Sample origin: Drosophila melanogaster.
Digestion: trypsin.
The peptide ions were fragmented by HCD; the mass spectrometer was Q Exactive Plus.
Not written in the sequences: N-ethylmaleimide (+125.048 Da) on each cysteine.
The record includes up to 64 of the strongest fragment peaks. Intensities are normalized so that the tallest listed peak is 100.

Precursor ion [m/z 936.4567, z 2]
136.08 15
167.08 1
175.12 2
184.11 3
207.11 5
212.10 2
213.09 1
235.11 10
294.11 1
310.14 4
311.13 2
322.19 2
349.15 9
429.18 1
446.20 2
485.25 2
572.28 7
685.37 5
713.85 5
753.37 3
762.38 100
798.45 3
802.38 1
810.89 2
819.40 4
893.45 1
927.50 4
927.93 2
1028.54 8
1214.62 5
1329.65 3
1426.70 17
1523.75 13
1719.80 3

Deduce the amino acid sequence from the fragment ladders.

The neutral mass of the precursor (m/z 936.4567, 2+) is 1870.899 Da.

From the C-terminus, the y series, with water plus one proton (19.018) as its origin:
y1 175.12: +156.10 = R
y2 322.19: +147.07 = F
y3 485.25: +163.06 = Y
y4 572.28: +87.03 = S
y5 685.37: +113.09 = L/I
y6 798.45: +113.08 = L/I
y7 927.50: +129.05 = E
y8 1028.54: +101.04 = T
y9 1214.62: +186.08 = W
y10 1329.65: +115.03 = D
y11 1426.70: +97.05 = P
y12 1523.75: +97.05 = P
How far from the last y ion to MH+? 348.16 = a gap, left open

We read the b series from the N-terminus, starting from a proton (1.007):
b2 235.11: +234.10 = a mass that would fit A + Y, or F + S, or H + P
b3 349.15: +114.04 = N
b4 446.20: +97.05 = P

The steps fix <234.10>NPPDWTELLSYFR, where a mass stands for residues that they leave open. Each L may be isoleucine.

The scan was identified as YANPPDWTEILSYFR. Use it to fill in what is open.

234.10: YA, 234.100 by calculation
The whole peptide comes to 1870.889 Da, against 1870.899 measured.

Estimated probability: 0.99
What each peak is: 136.08 -> imm. Y, 175.12 -> y1, 184.11 -> internal NP-CO, 207.11 -> a2, 212.10 -> internal NP, 213.09 -> internal PD, 235.11 -> b2, 310.14 -> internal PPD, 322.19 -> y2, 349.15 -> b3, 429.18 -> b4-NH3, 446.20 -> b4, 485.25 -> y3, 572.28 -> y4, 685.37 -> y5, 713.85 -> y11 2+, 753.37 -> y12-H2O 2+, 762.38 -> y12 2+, 798.45 -> y6, 810.89 -> y13-NH3 2+, 819.40 -> y13 2+, 927.50 -> y7, 927.93 -> precursor-NH3 2+, 1028.54 -> y8, 1214.62 -> y9, 1329.65 -> y10, 1426.70 -> y11, 1523.75 -> y12